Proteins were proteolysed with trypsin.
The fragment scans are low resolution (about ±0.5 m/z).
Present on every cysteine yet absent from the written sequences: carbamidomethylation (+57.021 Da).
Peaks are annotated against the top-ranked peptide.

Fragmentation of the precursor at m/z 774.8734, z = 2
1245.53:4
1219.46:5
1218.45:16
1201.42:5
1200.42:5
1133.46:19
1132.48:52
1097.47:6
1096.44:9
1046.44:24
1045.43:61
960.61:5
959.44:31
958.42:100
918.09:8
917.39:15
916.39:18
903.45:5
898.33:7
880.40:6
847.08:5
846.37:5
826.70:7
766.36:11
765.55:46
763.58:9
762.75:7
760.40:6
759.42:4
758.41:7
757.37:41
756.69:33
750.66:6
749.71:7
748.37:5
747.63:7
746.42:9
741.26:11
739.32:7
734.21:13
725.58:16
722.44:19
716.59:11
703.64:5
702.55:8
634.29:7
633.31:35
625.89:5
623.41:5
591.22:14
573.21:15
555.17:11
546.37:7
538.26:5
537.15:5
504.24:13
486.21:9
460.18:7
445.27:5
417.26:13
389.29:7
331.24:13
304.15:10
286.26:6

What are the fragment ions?
y3 = 331.24, y4 = 445.27, y5 = 546.37, y6 = 633.31, y7 = 746.42, y9 = 958.42, y10 = 1045.43, y11 = 1132.48, y12 = 1245.53, y12²⁺ = 623.41, b3 = 304.15, b4 = 417.26, b5 = 504.24, b6 = 591.22, b9 = 916.39, b12 = 1218.45, y14-H2O²⁺ = 722.44, b5-H2O = 486.21, b6-H2O = 573.21, b9-H2O = 898.33, b12-H2O = 1200.42, a4 = 389.29, p-H2O²⁺ = 765.55, y6 isotope = 634.29, y9 isotope = 959.44, y10 isotope = 1046.44, y11 isotope = 1133.46, b12 isotope = 1219.46

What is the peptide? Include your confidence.
STDLSSPDISTNPSK, confident